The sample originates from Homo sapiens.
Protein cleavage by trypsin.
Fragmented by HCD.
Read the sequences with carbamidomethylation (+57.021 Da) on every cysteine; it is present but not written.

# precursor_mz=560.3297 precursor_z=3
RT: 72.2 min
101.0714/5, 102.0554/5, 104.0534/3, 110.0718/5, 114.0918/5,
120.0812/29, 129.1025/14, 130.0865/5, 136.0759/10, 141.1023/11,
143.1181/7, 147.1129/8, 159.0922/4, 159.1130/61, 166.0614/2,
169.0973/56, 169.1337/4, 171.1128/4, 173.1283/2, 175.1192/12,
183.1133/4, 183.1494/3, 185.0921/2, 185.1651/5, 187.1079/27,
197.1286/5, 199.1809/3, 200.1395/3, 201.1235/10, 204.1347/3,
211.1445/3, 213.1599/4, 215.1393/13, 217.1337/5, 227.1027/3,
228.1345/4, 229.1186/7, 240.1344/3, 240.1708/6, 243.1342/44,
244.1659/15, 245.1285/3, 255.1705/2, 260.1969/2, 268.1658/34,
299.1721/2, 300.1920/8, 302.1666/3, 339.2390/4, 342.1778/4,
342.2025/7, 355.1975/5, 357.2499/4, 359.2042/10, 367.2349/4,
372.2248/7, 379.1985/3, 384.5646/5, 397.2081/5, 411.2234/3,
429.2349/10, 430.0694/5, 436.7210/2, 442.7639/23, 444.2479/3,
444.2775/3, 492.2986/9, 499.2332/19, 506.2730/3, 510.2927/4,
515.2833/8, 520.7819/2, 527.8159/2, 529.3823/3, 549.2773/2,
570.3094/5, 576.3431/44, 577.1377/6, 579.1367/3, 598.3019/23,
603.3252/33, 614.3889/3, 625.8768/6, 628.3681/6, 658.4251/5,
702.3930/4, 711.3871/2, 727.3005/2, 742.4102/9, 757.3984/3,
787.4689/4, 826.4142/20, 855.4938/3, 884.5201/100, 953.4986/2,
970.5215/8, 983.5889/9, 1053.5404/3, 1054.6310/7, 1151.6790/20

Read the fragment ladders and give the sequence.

The neutral mass of the precursor (m/z 560.3297, 3+) is 1677.967 Da.

y series, read from the C-terminus, starting from water plus a proton (19.018):
y1 175.1192: +156.1014 = R
y ion 529.3823: +354.2631 = a gap of unknown composition
y ion 658.4251: +129.0428 = E
y ion 787.4689: +129.0438 = E
y ion 884.5201: +97.0512 = P
y ion 983.5889: +99.0688 = V
y ion 1054.6310: +71.0421 = A
y ion 1151.6790: +97.0480 = P
Between the last y ion and the whole peptide (MH+): 527.30 = a gap of unknown composition

b ladder (N-terminus first), start = proton (1.007):
b2 187.1079: +186.1006 = possibly S + V (order not shown)
b3 300.1920: +113.0841 = L/I
b4 429.2349: +129.0429 = E

Given the precursor mass, the b ion at 429.2349 and the y ion at 1151.6790 break bonds that are 99.07 apart: V

From these steps alone: <gap 186.1006>LEVPAVPEE<gap 354.2631>R. Each L may be isoleucine.

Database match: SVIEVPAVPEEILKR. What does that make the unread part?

186.1006 Da is SV, whose residues add up to 186.100.
354.2631 Da is ILK, whose residues add up to 354.263.
The peptide's calculated mass is 1677.967 Da.

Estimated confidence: 0.99
Fragment annotation: y1+ (175.12), y4+ (529.38), y5+ (658.43), y6+ (787.47), y7+ (884.52), y7++ (442.76), y8+ (983.59), y8++ (492.30), y9+ (1054.63), y9++ (527.82), y10+ (1151.68), y10++ (576.34), y11++ (625.88), b2+ (187.11), b3+ (300.19), b4+ (429.23), y3-NH3++ (200.14), b2-H2O+ (169.10), b4-H2O+ (411.22), b5-H2O+ (510.29), a2+ (159.11), internal AV-CO (143.12), internal VP-CO (169.13), internal AV (171.11), internal VI-CO (185.17), internal VP (197.13), internal EV-CO (201.12), internal VI (213.16), internal IE-CO (215.14), internal PE (227.10), internal EV (229.12), internal IE (243.13), internal VPA (268.17), internal VIE (342.20), internal VPAV (367.23), internal EVPA (397.21), imm(E) (102.06)